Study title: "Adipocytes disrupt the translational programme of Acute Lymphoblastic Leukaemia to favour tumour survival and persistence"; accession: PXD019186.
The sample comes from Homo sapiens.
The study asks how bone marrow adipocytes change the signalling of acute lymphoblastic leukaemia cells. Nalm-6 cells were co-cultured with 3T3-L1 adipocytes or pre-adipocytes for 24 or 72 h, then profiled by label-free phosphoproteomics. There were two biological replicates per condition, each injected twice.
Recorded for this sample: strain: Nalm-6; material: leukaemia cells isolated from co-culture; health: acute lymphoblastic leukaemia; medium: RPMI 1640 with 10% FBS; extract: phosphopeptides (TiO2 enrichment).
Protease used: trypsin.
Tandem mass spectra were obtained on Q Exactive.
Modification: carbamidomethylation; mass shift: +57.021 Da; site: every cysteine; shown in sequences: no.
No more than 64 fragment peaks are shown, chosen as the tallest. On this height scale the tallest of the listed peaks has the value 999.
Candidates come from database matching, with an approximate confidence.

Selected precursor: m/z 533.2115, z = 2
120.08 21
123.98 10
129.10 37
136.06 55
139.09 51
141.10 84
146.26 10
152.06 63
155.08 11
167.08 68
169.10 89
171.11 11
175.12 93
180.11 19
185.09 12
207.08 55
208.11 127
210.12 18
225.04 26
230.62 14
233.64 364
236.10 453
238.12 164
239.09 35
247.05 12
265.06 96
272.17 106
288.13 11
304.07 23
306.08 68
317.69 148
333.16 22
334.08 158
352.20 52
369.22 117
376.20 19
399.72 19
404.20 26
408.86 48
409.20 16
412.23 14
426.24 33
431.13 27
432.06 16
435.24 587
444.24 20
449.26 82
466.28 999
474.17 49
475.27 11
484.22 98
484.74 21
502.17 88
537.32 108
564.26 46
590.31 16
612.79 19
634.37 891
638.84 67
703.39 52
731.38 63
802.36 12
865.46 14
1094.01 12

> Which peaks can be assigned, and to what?
y1 +R 175.12
y2 +P 272.17
y3 +P 369.22
y4 +P 466.28
y4^2+ 233.64
y5 +A 537.32
y6 +P 634.37
y6^2+ 317.69
b2 +S[Phospho]P 265.06
b3 +S[Phospho] 432.06
y3-NH3 352.20
y4-NH3 449.26
y7-H3PO4 703.39
b2-H3PO4 167.08
b2-H2O 247.05
b3-H3PO4 334.08
b4-H3PO4 431.13
b5-H3PO4 502.17
p-H3PO4^2+ 484.22
int PA-CO 141.10
int PA 169.10

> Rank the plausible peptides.
S[Phospho]PS[Phospho]PAPPPR
Chance of being right: 99%
Other candidates: -